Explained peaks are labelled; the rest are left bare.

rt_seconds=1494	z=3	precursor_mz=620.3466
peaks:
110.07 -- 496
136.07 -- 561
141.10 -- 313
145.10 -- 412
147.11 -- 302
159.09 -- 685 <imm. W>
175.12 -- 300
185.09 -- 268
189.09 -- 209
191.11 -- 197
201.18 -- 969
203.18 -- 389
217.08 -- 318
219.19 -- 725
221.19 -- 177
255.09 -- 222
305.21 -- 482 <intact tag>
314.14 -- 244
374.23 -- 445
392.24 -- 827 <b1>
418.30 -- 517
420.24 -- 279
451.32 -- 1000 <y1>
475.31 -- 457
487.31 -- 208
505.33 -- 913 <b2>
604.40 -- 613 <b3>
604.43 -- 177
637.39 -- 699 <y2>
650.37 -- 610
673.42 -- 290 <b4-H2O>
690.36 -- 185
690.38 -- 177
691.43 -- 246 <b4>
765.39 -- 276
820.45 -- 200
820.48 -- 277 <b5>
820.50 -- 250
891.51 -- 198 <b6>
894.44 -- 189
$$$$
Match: (itraq8)-SIVSEATTEWK(itraq8)
How sure: high
Alternatives: -
PTMs: an iTRAQ 8-plex tag on the N-terminus and an iTRAQ 8-plex tag on K11; Chemical formula: C69[13C]14H135N19[15N]2O26; Monoisotopic mass: 1858.0298 Da; Matched intensity: 38%; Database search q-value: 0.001; Observed mass: 1858.018 Da; Residues the ladder does not order: T7-E9

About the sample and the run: The sample was obtained from Arachis hypogaea. Sample conditions: run type: fraction series; material: shell; extract: high-pH reversed-phase peptide fraction; itraq channels: mixed treatment conditions. Digestion protease: trypsin. The spectra were recorded on TripleTOF 5600.